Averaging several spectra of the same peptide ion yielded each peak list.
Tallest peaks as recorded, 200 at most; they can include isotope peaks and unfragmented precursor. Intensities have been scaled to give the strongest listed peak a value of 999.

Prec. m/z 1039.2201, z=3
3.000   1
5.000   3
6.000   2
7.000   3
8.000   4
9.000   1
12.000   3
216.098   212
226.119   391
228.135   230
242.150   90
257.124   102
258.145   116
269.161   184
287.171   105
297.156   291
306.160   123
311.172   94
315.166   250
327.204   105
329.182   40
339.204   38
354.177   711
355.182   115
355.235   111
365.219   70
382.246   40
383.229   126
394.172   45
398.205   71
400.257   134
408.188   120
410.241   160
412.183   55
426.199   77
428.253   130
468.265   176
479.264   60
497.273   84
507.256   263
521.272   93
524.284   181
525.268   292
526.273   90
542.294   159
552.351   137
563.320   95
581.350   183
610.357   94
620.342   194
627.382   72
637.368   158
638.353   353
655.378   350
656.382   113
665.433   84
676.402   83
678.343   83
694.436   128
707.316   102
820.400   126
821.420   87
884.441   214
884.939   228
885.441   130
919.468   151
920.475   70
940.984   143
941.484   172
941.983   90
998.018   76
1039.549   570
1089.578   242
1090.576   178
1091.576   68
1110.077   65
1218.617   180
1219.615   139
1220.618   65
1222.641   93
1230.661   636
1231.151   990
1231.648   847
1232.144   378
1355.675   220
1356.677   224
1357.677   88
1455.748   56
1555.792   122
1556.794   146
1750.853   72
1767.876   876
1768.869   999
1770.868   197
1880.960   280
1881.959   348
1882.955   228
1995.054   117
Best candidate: GGTVLN(deam)IPQQLILPDTVHEGIVINSAEMR
Match probability: 0.50
Alternative assignments: GGTVLNIPQQ(deam)LILPDTVHEGIVINSAEMR (0.25); GGTVLNIPQ(deam)QLILPDTVHEGIVINSAEMR (0.20)
From protein: Probable L,D-transpeptidase YbiS (ybiS, P0AAX8) | Protein's organism: Escherichia coli
Marked peaks (top candidate): y16 M+1 at 1768.869 | y22++ M+1 at 1231.151 | y16 at 1767.876 | y22++ M+2 at 1231.648 | internal-PQQ at 354.177 | y22++ at 1230.661 | internal-PQ at 226.119 | y22++ M+3 at 1232.144 | b7-H2O at 638.353 | y17 M+1 at 1881.959 | b6-H2O at 525.268 | b4-H2O at 297.156 | y17 at 1880.960 | b4 at 315.166 | y10 at 1089.578 | internal-IN at 228.135 | y17 M+2 at 1882.955 | y16++ M+1 at 884.939 | y12 M+1 at 1356.677 | y12 at 1355.675 | y16++ at 884.441 | b3 at 216.098 | y11 at 1218.617 | y10 M+1 at 1090.576 | y17++ M+1 at 941.484 | b5-H2O at 410.241 | y8 at 919.468 | y14 M+1 at 1556.794 | y17++ at 940.984 | y11 M+1 at 1219.615 | a5 at 400.257 | y16++ M+2 at 885.441 | b5 at 428.253 | y7 at 820.400 | y2 at 306.160 | y14 at 1555.792 | internal-GTV at 258.145 | internal-PQQ M+1 at 355.182 | internal-QLI at 355.235 | a4 at 287.171 | internal-VIN at 327.204 | y6 at 707.316 | internal-QQ at 257.124 | b6-H2O M+1 at 526.273 | internal-QL at 242.150 | y17++ M+2 at 941.983 | y12 M+2 at 1357.677 | y12++ at 678.343 | y16-NH3 at 1750.853 | y8 M+1 at 920.475 | y10 M+2 at 1091.576 | y11 M+2 at 1220.618 | internal-IPQ at 339.204

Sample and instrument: The material is from Escherichia coli. Fragmentation by HCD.